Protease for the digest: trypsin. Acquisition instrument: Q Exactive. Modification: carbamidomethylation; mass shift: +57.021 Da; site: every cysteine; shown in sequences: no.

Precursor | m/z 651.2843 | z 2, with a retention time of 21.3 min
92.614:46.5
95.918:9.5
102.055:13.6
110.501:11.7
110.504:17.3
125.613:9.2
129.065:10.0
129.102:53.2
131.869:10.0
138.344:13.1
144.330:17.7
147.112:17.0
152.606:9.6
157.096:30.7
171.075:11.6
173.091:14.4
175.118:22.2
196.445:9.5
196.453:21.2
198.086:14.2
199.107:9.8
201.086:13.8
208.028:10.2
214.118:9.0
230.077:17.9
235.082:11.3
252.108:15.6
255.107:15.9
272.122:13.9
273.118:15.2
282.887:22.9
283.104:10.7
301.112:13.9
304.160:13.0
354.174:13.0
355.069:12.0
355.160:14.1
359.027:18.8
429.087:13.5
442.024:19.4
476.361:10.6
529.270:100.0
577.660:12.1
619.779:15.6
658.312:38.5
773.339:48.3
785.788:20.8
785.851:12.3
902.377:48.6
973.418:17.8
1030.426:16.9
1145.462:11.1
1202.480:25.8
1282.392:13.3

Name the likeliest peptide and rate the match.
{"VGDGAEDEPGAER": "near certain, 99%"}

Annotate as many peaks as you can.
102.055 [immonium E], 129.065 [internal GA], 129.102 [a2+], 157.096 [b2+], 173.091 [internal AE-CO], 175.118 [y1+], 201.086 [internal AE], 230.077 [internal GDG], 272.122 [b3+], 301.112 [internal GDGA], 304.160 [y2+], 355.160 [internal EPGA], 529.270 [y5+], 658.312 [y6+], 773.339 [y7+], 902.377 [y8+], 973.418 [y9+], 1145.462 [y11+], 1202.480 [y12+]

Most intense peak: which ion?
m/z 529.270 = y5+; the last 5 residues (PGAER), charge 1+.